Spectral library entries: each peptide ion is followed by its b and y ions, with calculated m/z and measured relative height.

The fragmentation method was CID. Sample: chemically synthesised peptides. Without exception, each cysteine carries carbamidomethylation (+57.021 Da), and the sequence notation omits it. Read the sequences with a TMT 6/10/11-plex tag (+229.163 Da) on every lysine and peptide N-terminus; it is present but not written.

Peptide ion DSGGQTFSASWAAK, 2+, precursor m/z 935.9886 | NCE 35
345.197 ... 31 "b(1)",
376.276 ... 100 "y(1)",
432.229 ... 12 "b(2)",
447.313 ... 62 "y(2)",
489.251 ... 25 "b(3)",
518.350 ... 44 "y(3)",
546.272 ... 38 "b(4)",
663.356 ... 12 "y(10)++",
674.331 ... 38 "b(5)",
691.867 ... 25 "y(11)++",
704.429 ... 50 "y(4)",
720.378 ... 19 "y(12)++",
763.894 ... 19 "y(13)++",
775.378 ... 25 "b(6)",
791.461 ... 88 "y(5)",
862.498 ... 56 "y(6)",
949.530 ... 56 "y(7)",
1009.479 ... 38 "b(8)",
1080.516 ... 25 "b(9)",
1096.599 ... 44 "y(8)",
1167.548 ... 38 "b(10)",
1197.646 ... 38 "y(9)",
1325.705 ... 56 "y(10)",
1353.627 ... 19 "b(11)",
1424.664 ... 31 "b(12)",
1439.748 ... 12 "y(12)",
1495.702 ... 44 "b(13)",
1526.780 ... 38 "y(13)"

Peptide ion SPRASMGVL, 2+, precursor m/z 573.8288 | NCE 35
231.170 ... 4 "y(2)",
288.192 ... 4 "y(3)",
317.202 ... 22 "b(1)",
321.200 ... 4 "b(4)++",
364.716 ... 11 "b(5)++",
430.237 ... 11 "b(6)++",
458.747 ... 93 "b(7)++",
508.281 ... 100 "b(8)++",
830.455 ... 52 "y(8)",
859.466 ... 4 "b(6)",
916.487 ... 22 "b(7)",
1015.556 ... 11 "b(8)"

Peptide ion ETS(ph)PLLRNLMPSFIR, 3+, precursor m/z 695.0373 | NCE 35
359.213 ... 1 "b(1)",
553.794 ... 3 "b(7)++",
567.316 ... 9 "y(9)++",
610.816 ... 1 "b(8)++",
619.356 ... 6 "y(5)",
623.858 ... 9 "y(10)++",
627.259 ... 1 "b(3)",
667.358 ... 16 "b(9)++",
680.400 ... 3 "y(11)++",
728.927 ... 100 "y(12)++",
732.878 ... 3 "b(10)++",
750.397 ... 3 "y(6)",
837.396 ... 2 "b(5)",
863.481 ... 3 "y(7)",
950.480 ... 2 "b(6)",
954.996 ... 4 "b(14)++",
977.524 ... 4 "y(8)"

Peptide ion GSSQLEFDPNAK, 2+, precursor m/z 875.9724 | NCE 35
374.224 ... 1 "b(2)",
376.276 ... 4 "y(1)",
447.313 ... 4 "y(2)",
461.256 ... 1 "b(3)",
561.356 ... 2 "y(3)",
589.314 ... 5 "b(4)",
658.409 ... 100 "y(4)",
702.398 ... 6 "b(5)",
773.435 ... 4 "y(5)",
831.441 ... 18 "b(6)",
920.504 ... 5 "y(6)",
978.509 ... 5 "b(7)",
1049.547 ... 4 "y(7)",
1093.536 ... 84 "b(8)",
1162.631 ... 2 "y(8)",
1304.632 ... 1 "b(10)",
1375.669 ... 2 "b(11)",
1377.721 ... 1 "y(10)"